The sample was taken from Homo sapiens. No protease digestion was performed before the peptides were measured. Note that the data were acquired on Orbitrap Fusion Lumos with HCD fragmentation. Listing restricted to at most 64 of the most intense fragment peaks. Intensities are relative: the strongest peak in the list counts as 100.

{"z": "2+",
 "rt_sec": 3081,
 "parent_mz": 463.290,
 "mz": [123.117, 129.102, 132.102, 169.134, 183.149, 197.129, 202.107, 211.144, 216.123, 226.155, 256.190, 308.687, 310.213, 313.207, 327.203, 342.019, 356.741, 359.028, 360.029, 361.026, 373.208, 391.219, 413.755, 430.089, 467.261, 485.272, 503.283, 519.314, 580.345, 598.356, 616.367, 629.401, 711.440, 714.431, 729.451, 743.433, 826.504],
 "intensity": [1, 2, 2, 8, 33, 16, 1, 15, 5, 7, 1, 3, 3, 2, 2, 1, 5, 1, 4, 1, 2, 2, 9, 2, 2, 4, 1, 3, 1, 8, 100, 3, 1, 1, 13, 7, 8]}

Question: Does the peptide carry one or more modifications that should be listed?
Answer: Negative.

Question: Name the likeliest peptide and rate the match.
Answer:
#1 VPIPKTGTL | high

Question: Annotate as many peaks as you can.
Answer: y1 (132.102) | a2 (169.134) | int PI-CO (183.149) | b2 (197.129) | int PI (211.144) | int PK (226.155) | y6²⁺ (308.687) | b3 (310.213) | int PKT (327.203) | y4-H2O (373.208) | y4 (391.219) | y8²⁺ (413.755) | int PKTGT (485.272) | y5 (519.314) | y6-H2O (598.356) | y6 (616.367) | y7-H2O (711.440) | y7 (729.451) | y8 (826.504)

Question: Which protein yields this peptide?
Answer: Endoglin (ENG, P17813), residues 539 to 547.

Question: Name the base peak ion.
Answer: m/z: 616.367 | Ion: y6 | Description: the last 6 residues (PKTGTL), charge 1+